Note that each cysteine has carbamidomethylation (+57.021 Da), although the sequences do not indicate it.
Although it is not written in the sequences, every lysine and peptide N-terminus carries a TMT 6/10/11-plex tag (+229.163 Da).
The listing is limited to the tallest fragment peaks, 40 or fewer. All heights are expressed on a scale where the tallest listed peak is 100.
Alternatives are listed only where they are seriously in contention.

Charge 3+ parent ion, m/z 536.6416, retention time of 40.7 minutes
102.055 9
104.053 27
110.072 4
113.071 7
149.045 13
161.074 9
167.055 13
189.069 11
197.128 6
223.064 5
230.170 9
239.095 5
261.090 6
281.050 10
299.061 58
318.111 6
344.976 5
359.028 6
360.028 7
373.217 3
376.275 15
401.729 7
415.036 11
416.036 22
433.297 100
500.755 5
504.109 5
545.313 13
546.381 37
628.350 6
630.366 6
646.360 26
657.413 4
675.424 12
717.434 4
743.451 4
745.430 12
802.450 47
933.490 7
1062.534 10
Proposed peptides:
1. SLDTVGMELGK (confidence 99%)
Chemical formula: C64[13C]8H124N14[15N]2O22S
Order not fixed by the main ion series: S1-D3
Identified fragments: 102.06 [immonium E], 104.05 [immonium M], 161.07 [int(GM-CO)], 189.07 [int(GM)], 230.17 [intact tag], 261.09 [int(ME)], 318.11 [int(GME)], 376.28 [y1], 433.30 [y2], 545.31 [b3], 546.38 [y3], 628.35 [b4-H2O], 646.36 [b4], 657.41 [y4-H2O], 675.42 [y4], 717.43 [a5], 745.43 [b5], 802.45 [b6], 933.49 [b7], 1062.53 [b8]

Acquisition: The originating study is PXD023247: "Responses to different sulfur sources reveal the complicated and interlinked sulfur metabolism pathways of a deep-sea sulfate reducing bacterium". The sample analysed here came from Oceanidesulfovibrio marinus. Recorded for this sample: run type: fraction series; strain: CS1; material: cells. Protease used: trypsin. Fragment spectra were generated by HCD and measured on Q Exactive Plus.